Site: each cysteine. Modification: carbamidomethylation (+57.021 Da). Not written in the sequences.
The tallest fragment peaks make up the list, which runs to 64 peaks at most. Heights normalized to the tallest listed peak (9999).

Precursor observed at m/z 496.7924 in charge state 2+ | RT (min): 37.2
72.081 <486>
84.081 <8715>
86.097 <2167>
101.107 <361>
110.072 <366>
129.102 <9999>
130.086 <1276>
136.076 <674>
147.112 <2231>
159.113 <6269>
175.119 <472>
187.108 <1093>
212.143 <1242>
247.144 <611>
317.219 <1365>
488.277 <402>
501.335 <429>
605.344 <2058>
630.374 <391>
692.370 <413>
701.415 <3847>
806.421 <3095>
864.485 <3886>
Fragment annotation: {"K-NH3 immonium": 84.081, "L/I immonium": 86.097, "a1": 101.107, "y1-H2O": 129.102, "y1-NH3": 130.086, "Y immonium": 136.076, "y1": 147.112, "y3": 317.219, "parent-NH3++": 488.277, "y5": 501.335, "y6": 630.374, "y7": 701.415, "y8": 864.485}
Peptide call: KYAEALGLK - firm, 99%
PTMs: none
Theoretical neutral mass: 991.5702 Da
Precursor error: +0.0 ppm

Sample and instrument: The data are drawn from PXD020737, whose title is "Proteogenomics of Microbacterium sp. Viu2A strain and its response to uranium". The sample analysed here came from Microbacterium sp. The sample: strain: Viu2A. The proteins had been digested by trypsin. These spectra were measured on Q Exactive HF.